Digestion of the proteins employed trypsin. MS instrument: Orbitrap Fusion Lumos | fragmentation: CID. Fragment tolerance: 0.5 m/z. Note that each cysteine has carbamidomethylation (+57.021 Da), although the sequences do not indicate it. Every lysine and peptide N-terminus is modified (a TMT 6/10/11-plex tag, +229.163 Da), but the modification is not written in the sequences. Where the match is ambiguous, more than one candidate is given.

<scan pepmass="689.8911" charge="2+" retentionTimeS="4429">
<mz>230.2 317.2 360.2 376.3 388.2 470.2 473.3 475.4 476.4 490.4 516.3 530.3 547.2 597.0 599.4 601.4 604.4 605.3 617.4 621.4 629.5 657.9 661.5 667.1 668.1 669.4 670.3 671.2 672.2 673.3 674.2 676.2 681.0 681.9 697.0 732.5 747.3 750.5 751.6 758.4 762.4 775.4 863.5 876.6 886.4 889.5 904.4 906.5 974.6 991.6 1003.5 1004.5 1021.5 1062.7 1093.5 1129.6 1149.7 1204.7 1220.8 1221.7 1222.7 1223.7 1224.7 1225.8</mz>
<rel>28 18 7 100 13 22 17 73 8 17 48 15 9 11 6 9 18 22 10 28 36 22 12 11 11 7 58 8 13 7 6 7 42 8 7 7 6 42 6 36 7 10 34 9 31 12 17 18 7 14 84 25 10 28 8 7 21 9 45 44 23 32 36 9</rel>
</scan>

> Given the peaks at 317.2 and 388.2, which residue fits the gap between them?
The gap amounts to 71.0; the matching residue is alanine (A) at residue mass 71.0.

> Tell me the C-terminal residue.
Lysine, written K.

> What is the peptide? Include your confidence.
SAQIEMNK - 0.99

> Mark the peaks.
  317.2 b1
  360.2 a2
  376.3 y1
  388.2 b2
  473.3 y2-NH3
  490.4 y2
  516.3 b3
  601.4 a4
  604.4 y3-NH3
  621.4 y3
  629.5 b4
  681.0 p-H2O^2
  732.5 y4-H2O
  750.5 y4
  751.6 y4 M+1
  758.4 b5
  863.5 y5
  889.5 b6
  974.6 y6-NH3
  991.6 y6
  1003.5 b7
  1004.5 b7 M+1
  1062.7 y7

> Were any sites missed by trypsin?
None present.

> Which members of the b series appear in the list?
b1, b2, b3, b4, b5, b6 and b7.